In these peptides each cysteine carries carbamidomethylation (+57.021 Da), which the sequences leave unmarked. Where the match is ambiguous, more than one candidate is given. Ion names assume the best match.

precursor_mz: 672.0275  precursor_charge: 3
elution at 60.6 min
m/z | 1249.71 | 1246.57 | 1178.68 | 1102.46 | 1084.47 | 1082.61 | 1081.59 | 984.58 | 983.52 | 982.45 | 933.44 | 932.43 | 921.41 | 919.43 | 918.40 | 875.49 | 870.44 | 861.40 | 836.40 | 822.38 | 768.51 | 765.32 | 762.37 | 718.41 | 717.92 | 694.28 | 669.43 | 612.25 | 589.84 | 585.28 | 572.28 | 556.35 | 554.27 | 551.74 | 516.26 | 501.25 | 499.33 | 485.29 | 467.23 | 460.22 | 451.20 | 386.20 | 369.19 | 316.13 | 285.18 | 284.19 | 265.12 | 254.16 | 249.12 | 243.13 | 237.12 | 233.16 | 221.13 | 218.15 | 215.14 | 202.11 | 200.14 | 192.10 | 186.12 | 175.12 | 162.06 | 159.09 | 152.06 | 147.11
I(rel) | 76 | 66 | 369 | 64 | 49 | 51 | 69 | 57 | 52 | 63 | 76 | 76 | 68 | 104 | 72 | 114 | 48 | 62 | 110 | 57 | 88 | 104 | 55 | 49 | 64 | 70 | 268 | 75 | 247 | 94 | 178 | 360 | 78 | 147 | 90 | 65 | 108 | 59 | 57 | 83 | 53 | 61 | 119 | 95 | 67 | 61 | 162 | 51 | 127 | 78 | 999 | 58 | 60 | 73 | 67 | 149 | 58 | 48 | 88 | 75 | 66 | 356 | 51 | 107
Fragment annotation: y1 = 147.11, y2 = 218.15, y5 = 499.33, y6 = 556.35, y7 = 669.43, y8 = 768.51, y10 = 984.58, y12 = 1178.68, y12²⁺ = 589.84, y13 = 1249.71, y15²⁺ = 717.92, y17²⁺ = 875.49, b2 = 265.12, b3 = 451.20, b7 = 836.40, b8 = 933.44, b8²⁺ = 467.23, b11 = 1246.57, y2-H2O = 200.14, a2 = 237.12, int GK = 186.12, int WE = 316.13, int EGKA = 386.20, int WEGK = 501.25, imm W = 159.09
First choice: TYWEGKAPPSEVLGPALAK
ID confidence: almost certain
Close rivals: n/a
Mods: none
Molecular formula: C94H144N22O27
Precursor error: +1.8 ppm
Share of listed intensity explained: 58%
Backbone bonds with an ion: 13 of 18
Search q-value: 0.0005
Residues whose order the peaks leave open: T1-Y2, G5-K6, S10-E11, P15-L17

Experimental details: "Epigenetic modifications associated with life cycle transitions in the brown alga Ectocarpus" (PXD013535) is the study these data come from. Sample species: Ectocarpus siliculosus. The digestion used trypsin. Fragment spectra were generated by HCD and measured on Q Exactive HF-X.